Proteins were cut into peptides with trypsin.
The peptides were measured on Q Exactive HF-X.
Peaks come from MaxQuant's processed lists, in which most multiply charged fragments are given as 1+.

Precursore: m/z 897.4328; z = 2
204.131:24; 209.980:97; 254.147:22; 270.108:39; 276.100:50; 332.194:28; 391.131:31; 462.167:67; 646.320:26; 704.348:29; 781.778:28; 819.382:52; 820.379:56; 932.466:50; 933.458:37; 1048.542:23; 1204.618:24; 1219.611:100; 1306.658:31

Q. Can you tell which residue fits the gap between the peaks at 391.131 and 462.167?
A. The gap comes to 71.036. The residue that fits is alanine (A), residue mass 71.037.

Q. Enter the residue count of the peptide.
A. 17 residues.

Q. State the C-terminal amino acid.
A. Lysine, symbol K.

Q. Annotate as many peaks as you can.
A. y2 = 204.13, y3 = 332.19, y7 = 704.35, y8 = 819.38, y9 = 932.47, y12 = 1219.61, b2 = 276.10, b3 = 391.13, b4 = 462.17

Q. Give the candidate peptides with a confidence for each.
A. M(ox)QDAITSVIN(deam)SADVQGK - 0.98